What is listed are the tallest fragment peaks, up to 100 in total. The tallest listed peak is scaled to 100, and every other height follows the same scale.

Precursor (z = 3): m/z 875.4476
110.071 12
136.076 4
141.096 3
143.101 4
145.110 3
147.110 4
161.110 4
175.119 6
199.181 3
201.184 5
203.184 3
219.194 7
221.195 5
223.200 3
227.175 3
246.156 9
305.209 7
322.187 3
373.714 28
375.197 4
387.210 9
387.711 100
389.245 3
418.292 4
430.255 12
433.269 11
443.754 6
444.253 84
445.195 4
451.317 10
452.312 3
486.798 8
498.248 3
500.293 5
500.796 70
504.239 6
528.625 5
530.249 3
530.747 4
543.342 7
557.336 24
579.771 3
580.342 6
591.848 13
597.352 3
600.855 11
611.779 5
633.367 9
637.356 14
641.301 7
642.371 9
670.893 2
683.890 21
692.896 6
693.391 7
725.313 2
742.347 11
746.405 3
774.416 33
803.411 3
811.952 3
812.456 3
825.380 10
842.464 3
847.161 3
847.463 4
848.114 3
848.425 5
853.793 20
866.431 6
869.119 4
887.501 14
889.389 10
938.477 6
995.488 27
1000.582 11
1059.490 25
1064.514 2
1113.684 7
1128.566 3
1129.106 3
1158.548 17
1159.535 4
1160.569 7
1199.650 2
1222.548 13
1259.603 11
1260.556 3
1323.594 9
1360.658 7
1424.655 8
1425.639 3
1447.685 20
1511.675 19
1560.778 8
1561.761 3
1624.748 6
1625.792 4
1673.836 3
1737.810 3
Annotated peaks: y1 +R at 175.119, y2 +A at 246.156, y3 +E at 375.197, y4 +E at 504.239, y5 +H at 641.301, y6 +T at 742.347, y7 +M(ox) at 889.389, y7++ at 445.195, y9 +GI at 1059.490, y9++ at 530.249, y10 +Y at 1222.548, y10++ at 611.779, y11 +T at 1323.594, y12 +T at 1424.655, y13 +S at 1511.675, y14 +I at 1624.748, b1 +(itraq8)-Q at 433.269, b2 +F at 580.342, b3 +G at 637.356, b4 +H at 774.416, b4++ at 387.711, b5 +I at 887.501, b5++ at 444.253, b6 +L at 1000.582, b6++ at 500.796, b7 +I at 1113.684, b7++ at 557.336, b8++ +S at 600.855, b12++ at 811.952, y6-NH3 at 725.313, y7-CH4SO at 825.380, y9-CH4SO at 995.488, y9-CH4SO++ at 498.248, y10-CH4SO at 1158.548, y11-CH4SO at 1259.603, y13-CH4SO at 1447.685, y15-CH4SO at 1673.836, b8-H2O++ at 591.848, b9-H2O++ at 642.371, b10-H2O++ at 692.896, b10-NH3++ at 693.391, internal-IL-CO at 199.181, internal-IL at 227.175, imm. H at 110.071, imm. Y at 136.076, cleaved tag at 305.209, y9++ iso1 at 530.747, b12++ iso1 at 812.456
Candidate sequences:
  (itraq8)-QFGHILISTTYGIM(ox)THEEAR | 99%
Calculated monoisotopic mass: 2623.3371 Da
Precursor mass error: -6.2 ppm
Explained intensity: 70%
From protein: 40S ribosomal protein S15a (PHATRDRAFT_23691, B7GCP9)
Order not shown by the fragments: none

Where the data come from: Taxon: Phaeodactylum tricornutum. Conditions of this sample: material: cells. Proteins were digested with trypsin. The instrument in this experiment was LTQ Orbitrap Velos.